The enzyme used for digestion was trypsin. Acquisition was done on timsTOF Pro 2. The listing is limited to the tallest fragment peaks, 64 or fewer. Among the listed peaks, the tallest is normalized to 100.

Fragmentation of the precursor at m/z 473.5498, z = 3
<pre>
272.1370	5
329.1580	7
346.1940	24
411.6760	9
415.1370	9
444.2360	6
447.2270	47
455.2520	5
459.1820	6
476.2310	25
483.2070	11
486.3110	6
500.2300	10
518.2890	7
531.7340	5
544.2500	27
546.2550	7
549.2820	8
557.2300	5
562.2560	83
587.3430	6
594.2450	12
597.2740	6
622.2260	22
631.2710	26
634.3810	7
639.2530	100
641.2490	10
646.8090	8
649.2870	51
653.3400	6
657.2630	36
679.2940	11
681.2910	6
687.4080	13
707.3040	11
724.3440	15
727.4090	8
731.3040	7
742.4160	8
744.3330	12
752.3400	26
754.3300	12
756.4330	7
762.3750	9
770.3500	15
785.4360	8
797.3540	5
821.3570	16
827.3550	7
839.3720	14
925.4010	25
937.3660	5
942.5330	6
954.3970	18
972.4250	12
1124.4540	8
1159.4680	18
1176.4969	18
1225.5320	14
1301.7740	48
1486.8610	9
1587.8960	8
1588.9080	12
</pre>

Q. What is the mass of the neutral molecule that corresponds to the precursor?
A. The expression (m/z − 1.00728) × 3 evaluates to 1417.628 Da.

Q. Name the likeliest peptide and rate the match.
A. ELNHM(+31.99)LSDTGNR, 0.90

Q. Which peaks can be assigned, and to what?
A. y2-NH3 272.1370 | y3-NH3 329.1580 | NHM(+31.99) internal 415.1370 | y4 447.2270 | b4-H2O 476.2310 | y9(2+) 531.7340 | y5-H2O 544.2500 | b10-NH3(2+) 557.2300 | y5 562.2560 | y6-H2O 631.2710 | b5-H2O 639.2530 | y6 649.2870 | b5 657.2630 | b6-H2O 752.3400 | y7 762.3750 | b6 770.3500 | b7-H2O 839.3720 | y8 925.4010 | b8-H2O 954.3970 | y10-NH3 1159.4680 | y10 1176.4969